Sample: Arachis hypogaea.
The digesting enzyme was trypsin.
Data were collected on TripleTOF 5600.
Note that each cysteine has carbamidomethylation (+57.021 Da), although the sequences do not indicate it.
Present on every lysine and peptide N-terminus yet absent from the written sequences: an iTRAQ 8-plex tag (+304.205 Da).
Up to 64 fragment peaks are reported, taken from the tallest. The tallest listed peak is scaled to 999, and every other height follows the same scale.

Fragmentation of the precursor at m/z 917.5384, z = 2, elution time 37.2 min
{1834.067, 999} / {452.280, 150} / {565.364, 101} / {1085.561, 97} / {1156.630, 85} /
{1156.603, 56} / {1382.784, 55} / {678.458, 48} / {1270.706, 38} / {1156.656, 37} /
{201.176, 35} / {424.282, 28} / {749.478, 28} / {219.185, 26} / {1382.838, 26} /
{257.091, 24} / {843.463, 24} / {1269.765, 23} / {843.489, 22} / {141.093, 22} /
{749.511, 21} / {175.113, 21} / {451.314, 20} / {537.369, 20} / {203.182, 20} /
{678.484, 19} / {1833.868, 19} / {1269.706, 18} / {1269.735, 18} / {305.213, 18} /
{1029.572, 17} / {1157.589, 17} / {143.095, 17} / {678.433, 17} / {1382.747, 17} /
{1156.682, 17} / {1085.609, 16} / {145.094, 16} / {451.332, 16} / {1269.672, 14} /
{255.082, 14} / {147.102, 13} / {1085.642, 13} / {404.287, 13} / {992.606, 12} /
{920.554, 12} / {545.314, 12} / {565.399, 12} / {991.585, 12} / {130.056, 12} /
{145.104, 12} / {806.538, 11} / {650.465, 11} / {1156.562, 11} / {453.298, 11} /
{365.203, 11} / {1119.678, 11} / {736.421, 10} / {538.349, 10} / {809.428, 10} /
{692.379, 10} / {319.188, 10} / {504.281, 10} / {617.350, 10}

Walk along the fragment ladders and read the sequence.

With a charge of 2+, the precursor at m/z 917.5384 amounts to 1833.062 Da as a neutral molecule.

y ions, from the C-terminus, starting at water plus a proton (19.018):
y 504.281: +485.263 = residues not identified by this step
y 617.350: +113.069 = L/I
y 843.463: +226.113 = a gap, perhaps E + P
y 1085.561: +242.098 = a gap, perhaps N + Q
y 1156.603: +71.042 = A
y 1269.672: +113.069 = L/I
y 1382.747: +113.075 = L/I
Going from the last y ion to the whole peptide (MH+): 451.32 = F with the terminal +304.21

The b series goes from the N-terminus, and its starting value is a proton (1.007):
b1 452.280: +451.273 = F with the terminal +304.21
b2 565.364: +113.084 = L/I
b3 678.458: +113.094 = L/I
b4 749.478: +71.020 = A
b 920.554: +171.076 = a gap, perhaps G + N
b 991.585: +71.031 = A

The steps fix FLLA[gap 171.076]A[gap 226.113]L[gap 485.263], where a mass stands for residues that they leave open. Leu and Ile weigh the same, so both are written L.

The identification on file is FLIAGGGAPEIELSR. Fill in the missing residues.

GGG weighs 171.064, for the gap of 171.076.
PE weighs 226.095, for the gap of 226.113.
ELSR weighs 485.260, for the gap of 485.263.
The peptide's calculated mass is 1833.030 Da.

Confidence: secure
Assigned peaks: 305.213 (tag ion), 424.282 (a1), 452.280 (b1), 504.281 (y4), 537.369 (a2), 565.364 (b2), 617.350 (y5), 650.465 (a3), 678.458 (b3), 749.478 (b4), 843.463 (y7), 920.554 (b7), 991.585 (b8), 1085.561 (y11), 1156.603 (y12), 1269.672 (y13), 1382.747 (y14)